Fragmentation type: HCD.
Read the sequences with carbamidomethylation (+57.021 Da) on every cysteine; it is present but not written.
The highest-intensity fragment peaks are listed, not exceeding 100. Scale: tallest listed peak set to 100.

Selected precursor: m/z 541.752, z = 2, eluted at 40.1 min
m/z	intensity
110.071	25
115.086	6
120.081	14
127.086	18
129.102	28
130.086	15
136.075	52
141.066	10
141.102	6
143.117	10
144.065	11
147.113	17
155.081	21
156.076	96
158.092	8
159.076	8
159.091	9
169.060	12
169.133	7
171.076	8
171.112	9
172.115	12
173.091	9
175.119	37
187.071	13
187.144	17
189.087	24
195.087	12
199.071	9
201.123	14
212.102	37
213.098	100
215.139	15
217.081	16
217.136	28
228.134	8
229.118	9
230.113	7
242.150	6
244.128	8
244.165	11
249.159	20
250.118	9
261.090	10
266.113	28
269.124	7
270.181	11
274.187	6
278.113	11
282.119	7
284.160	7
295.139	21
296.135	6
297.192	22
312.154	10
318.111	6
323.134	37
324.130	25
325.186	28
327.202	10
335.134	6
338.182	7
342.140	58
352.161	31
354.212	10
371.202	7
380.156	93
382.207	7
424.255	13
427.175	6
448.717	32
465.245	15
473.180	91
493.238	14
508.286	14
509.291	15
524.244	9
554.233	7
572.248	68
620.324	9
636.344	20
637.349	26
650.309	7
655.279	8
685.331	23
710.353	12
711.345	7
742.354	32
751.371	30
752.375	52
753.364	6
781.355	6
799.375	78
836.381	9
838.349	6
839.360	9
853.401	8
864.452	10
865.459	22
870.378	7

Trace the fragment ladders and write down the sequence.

Converting the precursor at m/z 541.752 (2+) to neutral mass gives 1081.489 Da.

For the y series, read from the C-terminus and start from water plus a proton (19.018):
y1 156.076: +137.058 = H
y2 213.098: +57.022 = G
y3 342.140: +129.042 = E
y4 473.180: +131.040 = M
y5 572.248: +99.068 = V
y6 685.331: +113.083 = L/I
y7 742.354: +57.023 = G
y8 799.375: +57.021 = G
Last y ion to whole peptide (MH+): 283.12 = tentatively P + W, order unknown

Result: [283.12 Da]GGLVMEGH, incomplete where a mass is shown. Read L as L or I.

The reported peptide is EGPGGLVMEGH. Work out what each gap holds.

EGP accounts for the 283.12 gap (calc. 283.117).
Peptide mass: 1081.486 Da (calculated).

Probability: 0.99
Labelled peaks:
- immonium H, 110.071
- GP-CO internal, 127.086
- GL-CO internal, 143.117
- GP internal, 155.081
- y1, 156.076
- a2, 159.076
- b2-H2O, 169.060
- GL internal, 171.112
- b2, 187.071
- y2-H2O, 195.087
- GPG internal, 212.102
- y2, 213.098
- GGL internal, 228.134
- ME internal, 261.090
- b3-H2O, 266.113
- GPGG internal, 269.124
- GLV internal, 270.181
- MEG internal, 318.111
- b4-H2O, 323.134
- y3-H2O, 324.130
- PGGL internal, 325.186
- GGLV internal, 327.202
- y3, 342.140
- b5-H2O, 380.156
- PGGLV internal, 424.255
- y9++, 448.717
- y4, 473.180
- b6-H2O, 493.238
- y5-H2O, 554.233
- y5, 572.248
- y6, 685.331
- y7, 742.354
- y8, 799.375